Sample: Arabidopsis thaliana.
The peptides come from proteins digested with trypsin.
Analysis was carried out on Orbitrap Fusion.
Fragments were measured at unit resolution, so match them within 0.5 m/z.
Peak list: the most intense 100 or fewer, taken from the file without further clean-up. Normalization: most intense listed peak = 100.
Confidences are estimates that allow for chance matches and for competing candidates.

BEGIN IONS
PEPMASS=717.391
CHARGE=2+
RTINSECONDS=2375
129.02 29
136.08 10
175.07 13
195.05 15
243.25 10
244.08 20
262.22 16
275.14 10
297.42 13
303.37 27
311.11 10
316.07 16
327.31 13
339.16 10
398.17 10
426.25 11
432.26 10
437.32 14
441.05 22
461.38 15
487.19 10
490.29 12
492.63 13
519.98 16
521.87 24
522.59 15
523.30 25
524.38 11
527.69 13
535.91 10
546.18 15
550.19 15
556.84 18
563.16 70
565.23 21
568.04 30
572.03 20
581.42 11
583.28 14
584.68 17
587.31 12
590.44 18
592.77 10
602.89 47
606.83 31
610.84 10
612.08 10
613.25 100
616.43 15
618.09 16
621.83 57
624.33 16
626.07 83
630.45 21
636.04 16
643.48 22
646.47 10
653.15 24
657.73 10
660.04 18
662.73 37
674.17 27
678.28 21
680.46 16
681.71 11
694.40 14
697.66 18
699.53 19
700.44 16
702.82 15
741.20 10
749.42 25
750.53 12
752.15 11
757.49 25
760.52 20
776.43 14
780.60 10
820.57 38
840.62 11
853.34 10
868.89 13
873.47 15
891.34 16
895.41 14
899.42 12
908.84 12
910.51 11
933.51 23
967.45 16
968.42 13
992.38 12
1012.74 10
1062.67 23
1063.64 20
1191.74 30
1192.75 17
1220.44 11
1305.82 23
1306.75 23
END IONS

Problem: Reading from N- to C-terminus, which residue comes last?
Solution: That is arginine (R).

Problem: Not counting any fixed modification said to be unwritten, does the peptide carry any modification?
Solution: No, none.

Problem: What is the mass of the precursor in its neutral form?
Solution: Take the m/z, subtract 1.00728, multiply what remains by 2, and you get 1432.767 Da.

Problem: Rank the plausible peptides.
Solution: KNEEIAAFLDKR (confidence 0.99)

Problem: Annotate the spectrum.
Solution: y(1) (175.07), b(2) (243.25), y(2) (303.37), y(6) (749.42), y(6) 13C (750.53), y(7) (820.57), y(8) (933.51), y(9) (1062.67), y(10) (1191.74), y(10) 13C (1192.75), y(11) (1305.82), y(11) 13C (1306.75)